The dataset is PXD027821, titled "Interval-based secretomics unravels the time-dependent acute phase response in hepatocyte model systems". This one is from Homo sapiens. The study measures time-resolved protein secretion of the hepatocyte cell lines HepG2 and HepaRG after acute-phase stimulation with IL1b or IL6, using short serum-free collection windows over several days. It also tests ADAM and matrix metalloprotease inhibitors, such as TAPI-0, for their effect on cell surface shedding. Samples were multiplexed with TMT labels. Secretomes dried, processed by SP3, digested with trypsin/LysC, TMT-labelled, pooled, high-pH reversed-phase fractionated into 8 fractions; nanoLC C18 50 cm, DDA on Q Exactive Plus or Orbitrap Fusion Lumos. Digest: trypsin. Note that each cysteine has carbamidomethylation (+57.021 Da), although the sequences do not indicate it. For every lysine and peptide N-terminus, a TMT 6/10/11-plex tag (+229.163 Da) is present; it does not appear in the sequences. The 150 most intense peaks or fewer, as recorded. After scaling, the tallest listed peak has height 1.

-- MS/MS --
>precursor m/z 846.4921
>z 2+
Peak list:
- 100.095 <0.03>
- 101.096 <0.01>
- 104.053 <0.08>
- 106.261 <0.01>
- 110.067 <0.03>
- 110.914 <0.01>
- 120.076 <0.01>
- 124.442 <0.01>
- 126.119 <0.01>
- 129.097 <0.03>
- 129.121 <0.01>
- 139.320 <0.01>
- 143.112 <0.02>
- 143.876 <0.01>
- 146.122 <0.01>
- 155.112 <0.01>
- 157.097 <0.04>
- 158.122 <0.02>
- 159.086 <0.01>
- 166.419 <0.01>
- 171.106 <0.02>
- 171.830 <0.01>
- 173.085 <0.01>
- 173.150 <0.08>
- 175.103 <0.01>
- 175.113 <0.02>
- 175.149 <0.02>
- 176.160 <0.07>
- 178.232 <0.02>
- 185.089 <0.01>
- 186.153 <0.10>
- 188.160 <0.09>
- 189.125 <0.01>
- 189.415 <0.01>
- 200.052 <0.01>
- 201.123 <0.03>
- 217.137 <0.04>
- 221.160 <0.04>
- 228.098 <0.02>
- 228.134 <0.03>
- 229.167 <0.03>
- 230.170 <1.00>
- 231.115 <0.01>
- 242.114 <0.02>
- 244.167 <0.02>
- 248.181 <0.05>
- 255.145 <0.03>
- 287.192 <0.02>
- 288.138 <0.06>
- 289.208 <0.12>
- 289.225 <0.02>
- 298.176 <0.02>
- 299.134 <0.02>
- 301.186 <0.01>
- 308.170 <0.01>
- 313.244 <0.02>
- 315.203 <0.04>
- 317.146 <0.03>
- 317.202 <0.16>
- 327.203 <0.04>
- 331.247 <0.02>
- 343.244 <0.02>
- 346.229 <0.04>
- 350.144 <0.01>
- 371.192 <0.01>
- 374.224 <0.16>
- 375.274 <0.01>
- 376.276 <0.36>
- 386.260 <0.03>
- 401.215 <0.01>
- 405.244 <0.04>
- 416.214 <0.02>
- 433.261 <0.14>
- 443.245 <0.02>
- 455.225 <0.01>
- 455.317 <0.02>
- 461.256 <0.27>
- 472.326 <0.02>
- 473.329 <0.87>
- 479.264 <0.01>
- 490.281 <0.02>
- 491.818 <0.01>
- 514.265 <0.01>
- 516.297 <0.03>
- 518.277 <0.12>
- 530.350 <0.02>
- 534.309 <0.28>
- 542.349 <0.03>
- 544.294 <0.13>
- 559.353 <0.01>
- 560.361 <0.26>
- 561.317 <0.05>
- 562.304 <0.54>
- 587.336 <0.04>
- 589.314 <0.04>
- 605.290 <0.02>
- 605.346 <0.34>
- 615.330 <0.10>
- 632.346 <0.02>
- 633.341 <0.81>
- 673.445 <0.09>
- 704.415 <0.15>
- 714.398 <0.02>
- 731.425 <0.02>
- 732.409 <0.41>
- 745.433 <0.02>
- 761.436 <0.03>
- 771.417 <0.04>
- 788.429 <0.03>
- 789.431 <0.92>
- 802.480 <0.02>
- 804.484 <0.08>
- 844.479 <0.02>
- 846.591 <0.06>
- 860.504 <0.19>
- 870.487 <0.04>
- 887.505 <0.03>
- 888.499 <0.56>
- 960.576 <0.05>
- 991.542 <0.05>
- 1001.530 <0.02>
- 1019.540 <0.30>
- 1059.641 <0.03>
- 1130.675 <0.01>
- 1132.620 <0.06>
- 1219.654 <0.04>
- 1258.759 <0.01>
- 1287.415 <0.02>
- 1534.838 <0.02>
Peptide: SGSTAVGVMISPK
Conf.: confident
Mods: only the fixed ones; Calculated mass: 1690.9693 Da; Share of listed intensity explained: 82%; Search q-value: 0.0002; Protein match: Protein phosphatase 1B (PPM1B, O75688); Taxon: Homo sapiens; Precursor neutral mass: 1690.970 Da
Fragment ions:
- y1, 376.28
- y2, 473.33
- y3, 560.36
- y4, 673.45
- y5, 804.48
- y7, 960.58
- y8, 1059.64
- y9, 1130.68
- b1, 317.20
- b2, 374.22
- b3, 461.26
- b4, 562.30
- b5, 633.34
- b6, 732.41
- b7, 789.43
- b8, 888.50
- b9, 1019.54
- b10, 1132.62
- b11, 1219.65
- y2-H2O, 455.32
- y3-H2O, 542.35
- b3-H2O, 443.25
- b4-H2O, 544.29
- b5-H2O, 615.33
- b6-H2O, 714.40
- b7-H2O, 771.42
- b8-H2O, 870.49
- b9-H2O, 1001.53
- a1, 289.21
- a2, 346.23
- a3, 433.26
- a4, 534.31
- a5, 605.35
- a6, 704.42
- a7, 761.44
- a8, 860.50
- a9, 991.54
- internal VG, 157.10
- internal IS, 201.12
- internal AVG, 228.13
- internal VM, 231.12
- internal GVM, 288.14
- internal ISP, 298.18
- internal GSTA, 317.15
- internal AVGV, 327.20
- imm. M, 104.05
- intact tag, 230.17
- reporter, 126.12